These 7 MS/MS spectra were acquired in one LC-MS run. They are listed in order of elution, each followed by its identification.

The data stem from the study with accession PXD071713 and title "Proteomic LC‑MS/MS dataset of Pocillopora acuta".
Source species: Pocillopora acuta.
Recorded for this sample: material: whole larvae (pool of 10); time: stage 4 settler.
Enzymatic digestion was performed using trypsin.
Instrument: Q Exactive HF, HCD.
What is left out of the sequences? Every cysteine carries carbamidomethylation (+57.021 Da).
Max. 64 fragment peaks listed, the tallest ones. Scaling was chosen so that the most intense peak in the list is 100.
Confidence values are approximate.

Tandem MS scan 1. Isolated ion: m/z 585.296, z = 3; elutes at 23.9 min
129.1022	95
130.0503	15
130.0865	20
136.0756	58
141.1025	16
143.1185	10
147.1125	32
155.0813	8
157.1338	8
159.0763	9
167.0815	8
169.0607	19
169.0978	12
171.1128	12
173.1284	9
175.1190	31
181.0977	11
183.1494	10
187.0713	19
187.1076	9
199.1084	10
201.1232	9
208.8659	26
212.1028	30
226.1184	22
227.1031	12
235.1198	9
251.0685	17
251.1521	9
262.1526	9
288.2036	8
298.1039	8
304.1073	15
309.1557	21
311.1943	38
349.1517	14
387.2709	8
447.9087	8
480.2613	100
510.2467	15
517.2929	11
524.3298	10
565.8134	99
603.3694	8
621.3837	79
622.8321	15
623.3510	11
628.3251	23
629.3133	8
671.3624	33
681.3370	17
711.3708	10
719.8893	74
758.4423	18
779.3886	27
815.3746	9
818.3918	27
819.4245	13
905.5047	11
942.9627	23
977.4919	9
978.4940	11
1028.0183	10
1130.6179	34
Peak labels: 175.1190 (y1 +R), 288.2036 (y2 +L), 387.2709 (y3 +V), 524.3298 (y4 +H), 621.3837 (y5 +P), 311.1943 (y5^2), 758.4423 (y6 +H), 905.5047 (y7 +F), 517.2929 (y9^2 +GA), 1130.6179 (y10 +P), 565.8134 (y10^2), 622.8321 (y11^2 +N), 671.3624 (y12^2 +P), 719.8893 (y13^2 +P), 187.0713 (b2 +EG), 480.2613 (y8-NH3^2), 711.3708 (y13-NH3^2), 169.0607 (b2-H2O), 298.1039 (b3-H2O), 159.0763 (a2), 155.0813 (internal-PG), 199.1084 (internal-EP-CO), 212.1028 (internal-PN), 226.1184 (internal-PGA), 227.1031 (internal-EP), 235.1198 (internal-HP), 309.1557 (internal-PPN), 510.2467 (internal-PGAFH)
Top hit: EGEPPNPGAFHPHVLR [0.99]
Cleavages seen: 13 of 15
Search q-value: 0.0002

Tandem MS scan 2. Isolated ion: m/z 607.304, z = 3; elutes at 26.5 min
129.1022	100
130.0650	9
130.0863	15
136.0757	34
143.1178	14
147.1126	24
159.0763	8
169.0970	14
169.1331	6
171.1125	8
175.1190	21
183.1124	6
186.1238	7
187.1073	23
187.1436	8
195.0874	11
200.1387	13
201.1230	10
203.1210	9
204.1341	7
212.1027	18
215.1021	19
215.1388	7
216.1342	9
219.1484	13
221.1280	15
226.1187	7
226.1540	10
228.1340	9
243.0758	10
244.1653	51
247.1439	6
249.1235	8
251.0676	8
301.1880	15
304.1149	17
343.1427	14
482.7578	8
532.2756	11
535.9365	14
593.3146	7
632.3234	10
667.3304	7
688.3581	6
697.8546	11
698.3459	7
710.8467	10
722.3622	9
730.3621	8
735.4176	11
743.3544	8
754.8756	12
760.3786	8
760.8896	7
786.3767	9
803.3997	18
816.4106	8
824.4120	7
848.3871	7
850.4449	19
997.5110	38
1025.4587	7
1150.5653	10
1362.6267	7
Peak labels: 147.1126 (y1 +K), 244.1653 (y2 +P), 722.3622 (y6), 482.7578 (y8^2 +NK), 1150.5653 (y10 +AD), 632.3234 (y11^2 +L), 697.8546 (y12^2 +M), 754.8756 (y13^2 +N), 803.3997 (y14^2 +P), 535.9365 (y14^3), 215.1021 (b2 +VD), 129.1022 (y1-H2O), 130.0863 (y1-NH3), 226.1540 (y2-H2O), 187.1073 (a2), 343.1427 (internal-PNM), 136.0757 (immonium Y)
Top hit: VDPNMLADNKEYSVPK [0.90]
Cleavages seen: 9 of 15
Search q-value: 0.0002

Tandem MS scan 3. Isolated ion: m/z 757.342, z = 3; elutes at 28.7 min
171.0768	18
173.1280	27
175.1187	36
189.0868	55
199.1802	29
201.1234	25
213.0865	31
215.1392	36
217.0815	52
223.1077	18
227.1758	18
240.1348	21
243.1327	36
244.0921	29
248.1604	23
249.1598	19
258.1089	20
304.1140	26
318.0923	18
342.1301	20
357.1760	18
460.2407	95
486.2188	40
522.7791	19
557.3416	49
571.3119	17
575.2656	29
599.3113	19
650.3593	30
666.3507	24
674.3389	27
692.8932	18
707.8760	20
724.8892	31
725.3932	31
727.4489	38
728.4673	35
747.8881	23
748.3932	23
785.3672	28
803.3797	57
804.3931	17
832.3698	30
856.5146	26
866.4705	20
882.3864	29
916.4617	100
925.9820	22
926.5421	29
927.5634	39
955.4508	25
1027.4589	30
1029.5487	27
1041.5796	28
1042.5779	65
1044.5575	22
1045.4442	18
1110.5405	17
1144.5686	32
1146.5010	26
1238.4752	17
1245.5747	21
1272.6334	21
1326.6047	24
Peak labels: 175.1187 (y1 +R), 882.3864 (y7), 1045.4442 (y8 +Y), 1146.5010 (y9 +T), 1245.5747 (y10 +V), 189.0868 (b2 +ST), 171.0768 (b2-H2O), 258.1089 (b3-H2O)
Top hit: STSANSYNTVVTYTCNQGFR [0.90]
Cleavages seen: 6 of 19
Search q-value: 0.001

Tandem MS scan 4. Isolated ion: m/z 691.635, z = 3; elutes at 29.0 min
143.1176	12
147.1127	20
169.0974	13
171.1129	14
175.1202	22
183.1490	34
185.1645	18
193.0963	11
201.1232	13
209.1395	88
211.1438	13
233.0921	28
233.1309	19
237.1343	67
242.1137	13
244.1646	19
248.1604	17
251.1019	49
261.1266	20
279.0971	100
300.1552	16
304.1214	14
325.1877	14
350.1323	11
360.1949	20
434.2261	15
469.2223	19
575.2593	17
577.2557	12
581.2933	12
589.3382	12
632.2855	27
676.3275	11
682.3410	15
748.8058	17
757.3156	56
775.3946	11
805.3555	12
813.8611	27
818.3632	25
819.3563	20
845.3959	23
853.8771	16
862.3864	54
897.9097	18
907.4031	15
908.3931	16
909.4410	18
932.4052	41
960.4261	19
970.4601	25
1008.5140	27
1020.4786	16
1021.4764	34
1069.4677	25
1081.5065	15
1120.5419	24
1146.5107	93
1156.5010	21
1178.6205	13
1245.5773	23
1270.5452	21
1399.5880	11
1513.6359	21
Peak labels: 175.1202 (y1 +R), 469.2223 (y3 +MY), 632.2855 (y4 +Y), 818.3632 (y5 +W), 932.4052 (y6 +N), 1069.4677 (y7 +H), 1156.5010 (y8 +S), 1270.5452 (y9 +N), 1399.5880 (y10 +E), 1513.6359 (y11 +N), 757.3156 (y11^2), 813.8611 (y12^2 +I), 862.3864 (y13^2 +P), 575.2593 (y13^3), 897.9097 (y14^2 +A), 279.0971 (b2 +YD), 350.1323 (b3 +A), 748.8058 (y11-NH3^2), 805.3555 (y12-NH3^2), 853.8771 (y13-NH3^2), 251.1019 (a2), 325.1877 (internal-PIN)
Top hit: YDAPINENSHNWYMYR [0.99]
Cleavages seen: 13 of 15
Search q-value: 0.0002

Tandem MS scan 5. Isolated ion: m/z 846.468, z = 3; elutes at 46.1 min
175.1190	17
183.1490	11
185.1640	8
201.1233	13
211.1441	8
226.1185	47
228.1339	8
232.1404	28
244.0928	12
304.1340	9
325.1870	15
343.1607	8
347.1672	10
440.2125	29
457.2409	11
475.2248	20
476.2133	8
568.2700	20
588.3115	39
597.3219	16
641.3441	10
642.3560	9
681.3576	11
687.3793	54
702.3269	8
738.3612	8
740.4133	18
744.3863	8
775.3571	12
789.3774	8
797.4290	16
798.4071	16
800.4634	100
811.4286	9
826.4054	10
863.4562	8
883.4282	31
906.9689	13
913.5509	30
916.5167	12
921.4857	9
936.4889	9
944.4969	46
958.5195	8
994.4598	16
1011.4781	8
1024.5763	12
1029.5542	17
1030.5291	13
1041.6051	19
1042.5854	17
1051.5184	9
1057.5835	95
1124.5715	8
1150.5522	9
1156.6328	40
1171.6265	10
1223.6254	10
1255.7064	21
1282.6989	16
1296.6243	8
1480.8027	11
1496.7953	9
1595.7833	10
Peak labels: 175.1190 (y1 +R), 232.1404 (y2 +G), 347.1672 (y3 +D), 475.2248 (y4 +Q), 588.3115 (y5 +L), 687.3793 (y6 +V), 800.4634 (y7 +I), 913.5509 (y8 +I), 1041.6051 (y9 +Q), 1156.6328 (y10 +D), 1255.7064 (y11 +V), 1480.8027 (y13 +PQ), 641.3441 (b6), 740.4133 (b7 +V), 797.4290 (b8 +G), 944.4969 (b9 +F), 1057.5835 (b10 +L), 1282.6989 (b12 +PQ), 1496.7953 (b14 +VD), 1024.5763 (y9-NH3), 183.1490 (internal-LP-CO), 201.1233 (internal-VT), 211.1441 (internal-LP), 226.1185 (internal-PQ), 228.1339 (internal-QV), 244.0928 (internal-DQ), 325.1870 (internal-PQV), 343.1607 (internal-QVD), 440.2125 (internal-PQVD), 568.2700 (internal-PQVDQ), 681.3576 (internal-PQVDQI)
Top hit: VFVTHGVGFLPQVDQIIVLQDGR [0.99]
Cleavages seen: 16 of 22
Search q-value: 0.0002

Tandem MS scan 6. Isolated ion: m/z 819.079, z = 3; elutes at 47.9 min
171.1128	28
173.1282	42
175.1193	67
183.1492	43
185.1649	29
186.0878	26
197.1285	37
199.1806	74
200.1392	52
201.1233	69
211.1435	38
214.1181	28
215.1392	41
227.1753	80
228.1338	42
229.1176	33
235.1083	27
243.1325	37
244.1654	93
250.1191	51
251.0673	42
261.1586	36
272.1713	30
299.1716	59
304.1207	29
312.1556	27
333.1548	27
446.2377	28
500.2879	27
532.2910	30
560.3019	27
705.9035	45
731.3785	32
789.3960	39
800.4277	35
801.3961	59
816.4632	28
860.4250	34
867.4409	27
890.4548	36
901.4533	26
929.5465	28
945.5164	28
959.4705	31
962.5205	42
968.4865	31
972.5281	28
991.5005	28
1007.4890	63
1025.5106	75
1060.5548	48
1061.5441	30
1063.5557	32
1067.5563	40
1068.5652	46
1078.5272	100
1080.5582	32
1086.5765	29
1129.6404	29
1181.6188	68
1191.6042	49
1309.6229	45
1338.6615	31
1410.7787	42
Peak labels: 175.1193 (y1 +R), 560.3019 (y4 +AQW), 789.3960 (y6 +TQ), 890.4548 (y7 +T), 991.5005 (y8 +T), 1078.5272 (y9 +S), 1309.6229 (y12 +GSS), 1080.5582 (y20-H2O^2), 250.1191 (a2)
Top hit: NYPVDIAFLIGSSSTTTQAQWR [0.90]
Cleavages seen: 7 of 21
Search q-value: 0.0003

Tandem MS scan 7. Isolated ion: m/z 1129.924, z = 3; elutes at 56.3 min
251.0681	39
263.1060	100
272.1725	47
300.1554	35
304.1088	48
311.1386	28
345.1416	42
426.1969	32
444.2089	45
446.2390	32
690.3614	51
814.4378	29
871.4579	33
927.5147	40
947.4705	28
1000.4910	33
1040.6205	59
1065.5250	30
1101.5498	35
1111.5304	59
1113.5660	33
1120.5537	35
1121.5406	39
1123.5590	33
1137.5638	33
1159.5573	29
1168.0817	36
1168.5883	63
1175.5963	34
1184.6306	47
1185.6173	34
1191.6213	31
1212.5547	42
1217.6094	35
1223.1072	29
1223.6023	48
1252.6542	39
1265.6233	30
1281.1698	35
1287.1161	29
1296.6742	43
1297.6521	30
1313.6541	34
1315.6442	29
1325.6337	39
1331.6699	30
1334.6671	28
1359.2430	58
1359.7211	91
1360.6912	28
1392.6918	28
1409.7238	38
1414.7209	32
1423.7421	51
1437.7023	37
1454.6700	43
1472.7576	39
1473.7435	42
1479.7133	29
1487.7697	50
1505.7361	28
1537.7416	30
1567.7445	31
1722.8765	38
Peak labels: 446.2390 (y4), 690.3614 (y6 +PF), 1212.5547 (y10), 1325.6337 (y11 +I), 1454.6700 (y12 +E), 1567.7445 (y13 +L), 1168.0817 (y20^2), 1281.1698 (y22^2 +LL), 1359.2430 (y24^2 +GV), 345.1416 (b4), 444.2089 (b5 +V), 1414.7209 (y25-NH3^2), 426.1969 (b5-H2O), 1168.5883 (y20^2 iso1)
Top hit: SAGEVVQGVLLGLIQNNKLEITNCFPFPSSR [0.90]
Cleavages seen: 11 of 30
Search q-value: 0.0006